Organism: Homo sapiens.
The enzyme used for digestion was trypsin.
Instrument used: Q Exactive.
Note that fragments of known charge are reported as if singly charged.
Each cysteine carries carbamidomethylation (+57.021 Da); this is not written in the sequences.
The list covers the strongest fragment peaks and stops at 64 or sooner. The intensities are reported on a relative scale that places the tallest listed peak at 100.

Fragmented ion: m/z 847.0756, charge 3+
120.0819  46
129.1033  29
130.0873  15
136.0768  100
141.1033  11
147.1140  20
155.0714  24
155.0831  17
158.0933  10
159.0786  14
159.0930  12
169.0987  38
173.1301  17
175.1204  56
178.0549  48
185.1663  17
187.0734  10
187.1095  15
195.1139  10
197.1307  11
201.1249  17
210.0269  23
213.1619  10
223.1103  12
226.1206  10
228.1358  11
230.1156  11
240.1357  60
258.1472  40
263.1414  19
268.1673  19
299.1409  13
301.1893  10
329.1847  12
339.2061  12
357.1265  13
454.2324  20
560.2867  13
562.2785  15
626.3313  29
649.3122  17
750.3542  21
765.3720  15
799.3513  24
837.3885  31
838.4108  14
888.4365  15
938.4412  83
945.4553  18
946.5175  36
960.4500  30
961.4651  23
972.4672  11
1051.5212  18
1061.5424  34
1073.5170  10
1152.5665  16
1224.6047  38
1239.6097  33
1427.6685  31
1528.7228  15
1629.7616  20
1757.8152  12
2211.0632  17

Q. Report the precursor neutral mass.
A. Applying (m/z − 1.00728) × 3 yields 2538.205 Da.

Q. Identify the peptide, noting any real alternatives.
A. VSAAPGLADQTTGMSTLTSTSYSHR (99%)

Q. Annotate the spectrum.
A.
- 136.08: Y immonium
- 155.08: internal-PG
- 158.09: y1-NH3
- 159.08: internal-SA
- 169.10: b2-H2O
- 175.12: y1
- 187.07: internal-AD
- 187.11: b2
- 226.12: internal-APG
- 230.12: internal-QT
- 240.14: b3-H2O
- 258.15: b3
- 268.17: internal-PGL
- 301.19: a4
- 329.18: b4
- 339.21: internal-APGL
- 454.23: internal-PGLAD
- 562.28: y4
- 649.31: y5
- 750.35: y6
- 837.39: y7
- 938.44: y8
- 1051.52: y9
- 1152.57: y10
- 1239.61: y11
- 1427.67: y13
- 1528.72: y14
- 1629.76: y15
- 1757.82: y16
- 2211.06: y21